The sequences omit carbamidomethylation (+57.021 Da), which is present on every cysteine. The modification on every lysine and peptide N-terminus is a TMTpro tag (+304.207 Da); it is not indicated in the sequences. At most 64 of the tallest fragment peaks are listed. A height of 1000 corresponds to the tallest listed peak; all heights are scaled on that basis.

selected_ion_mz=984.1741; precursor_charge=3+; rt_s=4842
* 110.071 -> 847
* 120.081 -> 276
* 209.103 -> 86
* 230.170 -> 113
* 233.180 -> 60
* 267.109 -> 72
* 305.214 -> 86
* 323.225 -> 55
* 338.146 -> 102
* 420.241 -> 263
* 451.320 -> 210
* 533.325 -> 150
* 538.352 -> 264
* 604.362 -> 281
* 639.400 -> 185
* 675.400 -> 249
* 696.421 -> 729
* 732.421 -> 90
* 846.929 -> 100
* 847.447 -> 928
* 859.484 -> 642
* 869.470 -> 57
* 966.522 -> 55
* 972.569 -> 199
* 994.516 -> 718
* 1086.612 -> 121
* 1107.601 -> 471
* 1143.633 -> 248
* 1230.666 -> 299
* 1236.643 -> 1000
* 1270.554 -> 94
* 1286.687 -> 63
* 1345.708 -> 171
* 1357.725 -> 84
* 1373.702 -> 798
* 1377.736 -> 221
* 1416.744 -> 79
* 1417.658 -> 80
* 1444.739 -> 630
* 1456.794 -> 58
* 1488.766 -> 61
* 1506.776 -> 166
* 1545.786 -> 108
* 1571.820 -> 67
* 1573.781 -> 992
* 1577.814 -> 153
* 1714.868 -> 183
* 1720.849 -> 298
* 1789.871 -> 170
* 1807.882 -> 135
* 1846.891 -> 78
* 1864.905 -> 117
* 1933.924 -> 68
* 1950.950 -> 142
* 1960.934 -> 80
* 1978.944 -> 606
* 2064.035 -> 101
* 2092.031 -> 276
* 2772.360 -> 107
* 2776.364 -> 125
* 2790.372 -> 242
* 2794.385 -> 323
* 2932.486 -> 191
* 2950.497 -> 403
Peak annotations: 1236.643: b9, 1573.781: b12, 847.447: b6, 110.071: imm H, 1373.702: b10, 696.421: y4, 994.516: b7, 859.484: y5, 1444.739: b11, 1978.944: b16, 1107.601: b8, 2950.497: parent, 1230.666: y9, 1720.849: b13, 604.362: b3, 2092.031: b17, 120.081: imm F, 538.352: y2, 420.241: b1, 675.400: b4, 1143.633: y8, 1377.736: y10, 451.320: y1, 972.569: y6, 639.400: y3, 1714.868: y13, 1345.708: a10, 1789.871: b14-H2O, 1506.776: y11, 1577.814: y12, 533.325: b2, 1950.950: a16, 1807.882: b14, 1086.612: y7, 1864.905: b15, 1545.786: a12, 338.146: int(EHA), 2064.035: a17, 732.421: b5, 209.103: int(HA), 305.214: intact tag, 1960.934: b16-H2O, 1416.744: a11, 1846.891: b15-H2O, 267.109: int(EH), 1488.766: y11-H2O, 966.522: a7
Candidate: DIAAGDFIEHAEFSGNLYGTSK
Certainty: very high, 99%
Modified residues: only the fixed ones; Chemical formula: C120[13C]14H202N28[15N]4O42; Theoretical neutral mass: 2949.5005 Da; Explained intensity: 89%; Backbone bonds with an ion: 21 of 21; Protein: Guanylate kinase (Guk1, A6HEY0); Location: 85-106; Protein's organism: Rattus norvegicus; Observed mass: 2949.500 Da

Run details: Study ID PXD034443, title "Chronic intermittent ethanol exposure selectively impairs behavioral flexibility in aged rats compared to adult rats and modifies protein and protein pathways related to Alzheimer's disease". Taxon: Rattus norvegicus. Sample conditions: material: hippocampus; time: young adult (8 weeks old at start); tmt mix: ethanol gavage and water gavage rats; fraction: 21. Protease used: trypsin. For these measurements the instrument was Q Exactive HF.